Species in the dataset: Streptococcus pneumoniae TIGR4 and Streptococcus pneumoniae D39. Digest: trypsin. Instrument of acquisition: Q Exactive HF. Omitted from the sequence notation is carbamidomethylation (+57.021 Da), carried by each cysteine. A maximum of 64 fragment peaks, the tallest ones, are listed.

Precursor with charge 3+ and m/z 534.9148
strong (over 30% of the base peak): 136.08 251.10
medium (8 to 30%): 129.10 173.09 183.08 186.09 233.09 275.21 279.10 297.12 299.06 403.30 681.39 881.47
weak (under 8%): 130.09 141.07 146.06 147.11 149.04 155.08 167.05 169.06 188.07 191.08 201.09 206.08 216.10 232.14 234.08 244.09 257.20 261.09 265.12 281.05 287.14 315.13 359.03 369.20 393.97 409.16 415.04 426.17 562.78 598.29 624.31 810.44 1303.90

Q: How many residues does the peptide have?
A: Peptide length = 13 residues.

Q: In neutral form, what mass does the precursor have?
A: 1601.723 Da. Working: subtract the proton mass 1.00728 from the m/z, then multiply by 3.

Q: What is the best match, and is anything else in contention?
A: DYEANEAEYDKKK (prob. 0.99)

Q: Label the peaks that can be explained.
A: 129.10: y1-H2O, 130.09: y1-NH3, 136.08: immonium Y, 147.11: y1, 173.09: internal EA-CO, 183.08: internal EA-H2O, 186.09: internal AN, 201.09: internal EA, 251.10: a2, 257.20: y2-H2O, 261.09: b2-H2O, 275.21: y2, 279.10: b2, 297.12: internal EAN-H2O, 315.13: internal EAN, 403.30: y3, 562.78: y9(2+), 598.29: y10(2+), 681.39: y5, 810.44: y6, 881.47: y7

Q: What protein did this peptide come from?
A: Fructose-bisphosphate aldolase (fba, P0A4S1, Streptococcus pneumoniae), residues 249 to 261.

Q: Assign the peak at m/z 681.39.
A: m/z 681.39 represents y5, namely the last 5 residues (YDKKK), charge 1+.

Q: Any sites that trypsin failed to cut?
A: 2, namely after K11 and K12.